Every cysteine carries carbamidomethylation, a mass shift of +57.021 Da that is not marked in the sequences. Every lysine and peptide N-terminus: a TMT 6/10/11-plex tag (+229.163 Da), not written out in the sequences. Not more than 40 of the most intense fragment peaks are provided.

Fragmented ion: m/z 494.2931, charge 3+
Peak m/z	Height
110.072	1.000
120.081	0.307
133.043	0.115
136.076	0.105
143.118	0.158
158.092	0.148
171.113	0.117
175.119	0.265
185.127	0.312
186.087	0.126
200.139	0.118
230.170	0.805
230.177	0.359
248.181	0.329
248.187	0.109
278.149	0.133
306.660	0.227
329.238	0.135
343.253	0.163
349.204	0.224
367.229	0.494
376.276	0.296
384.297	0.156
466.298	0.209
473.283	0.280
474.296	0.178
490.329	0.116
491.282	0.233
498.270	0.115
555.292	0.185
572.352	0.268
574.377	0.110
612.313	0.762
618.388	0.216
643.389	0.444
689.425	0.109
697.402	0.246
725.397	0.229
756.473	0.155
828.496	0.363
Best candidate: HMGGILAVANIR
Estimated confidence: firm
Modified residues: only the fixed ones | Calculated monoisotopic mass: 1479.8547 Da | Explained intensity: 62% | Residues the ladder does not order: A9-I11
Peak annotations:
110.072  Imm-H
143.118  GI-CO internal
158.092  y1-NH3
171.113  GI internal
175.119  y1
185.127  LA internal
186.087  AN internal
230.170  tag ion
278.149  b3^2+
306.660  b4^2+
367.229  b1
473.283  y4
498.270  b2
555.292  b3
572.352  y5
612.313  b4
643.389  y6
697.402  a5
725.397  b5
756.473  y7

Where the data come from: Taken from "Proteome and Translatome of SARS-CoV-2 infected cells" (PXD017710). The sample originates from Homo sapiens. Recorded for this sample: run type: fraction series; material: cells; fraction: 8. The peptides result from digestion with trypsin. Setup: Q Exactive HF, HCD.